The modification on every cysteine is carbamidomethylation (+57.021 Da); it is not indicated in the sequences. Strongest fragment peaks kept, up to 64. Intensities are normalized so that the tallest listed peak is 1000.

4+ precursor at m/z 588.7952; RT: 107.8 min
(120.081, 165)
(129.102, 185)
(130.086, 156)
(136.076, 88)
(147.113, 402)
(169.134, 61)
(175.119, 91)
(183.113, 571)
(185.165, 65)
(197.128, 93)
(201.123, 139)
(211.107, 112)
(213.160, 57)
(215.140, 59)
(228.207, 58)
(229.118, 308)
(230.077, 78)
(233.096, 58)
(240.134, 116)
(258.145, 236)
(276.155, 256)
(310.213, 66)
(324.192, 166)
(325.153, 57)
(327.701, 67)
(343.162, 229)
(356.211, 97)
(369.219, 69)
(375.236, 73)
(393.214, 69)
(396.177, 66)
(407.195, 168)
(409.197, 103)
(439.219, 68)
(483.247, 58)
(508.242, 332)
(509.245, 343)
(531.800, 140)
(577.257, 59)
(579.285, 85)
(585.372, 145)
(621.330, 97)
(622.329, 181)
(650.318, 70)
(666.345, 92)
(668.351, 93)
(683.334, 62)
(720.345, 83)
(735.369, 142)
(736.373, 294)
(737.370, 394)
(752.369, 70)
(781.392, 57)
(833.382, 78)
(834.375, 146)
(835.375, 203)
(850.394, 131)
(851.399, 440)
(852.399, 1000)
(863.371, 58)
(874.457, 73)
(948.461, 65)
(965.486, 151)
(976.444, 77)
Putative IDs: {"GSLFPM[Oxidation]AAPVLVIEADHHM[Oxidation]ER": "fairly high"}
Modified residues: oxidation on M6 and oxidation on M19
Chemical formula: C103H162N28O31S2
Calculated monoisotopic mass: 2351.1402 Da
Mass error: +4.9 ppm
Backbone bonds with an ion: 6 of 20
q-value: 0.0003
Order taken from the database: G1-L3, F4-A7, P9-V10, L11-V12, I13-E20
Fragment matches:
y1: 175.119
y9²⁺: 577.257
y11²⁺: 683.334
y13²⁺: 781.392
b3: 258.145
b7: 720.345
b3-H2O: 240.134
Imm-F: 120.081

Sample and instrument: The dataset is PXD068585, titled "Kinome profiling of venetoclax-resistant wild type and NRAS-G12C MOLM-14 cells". Sample species: Homo sapiens. Experimental condition: strain: MOLM-14; material: cells; genotype: NRAS G12C; extract: multiplexed kinase inhibitor bead enrichment. Proteolytic enzyme: trypsin. Fragmentation by HCD; spectra measured on Q Exactive HF.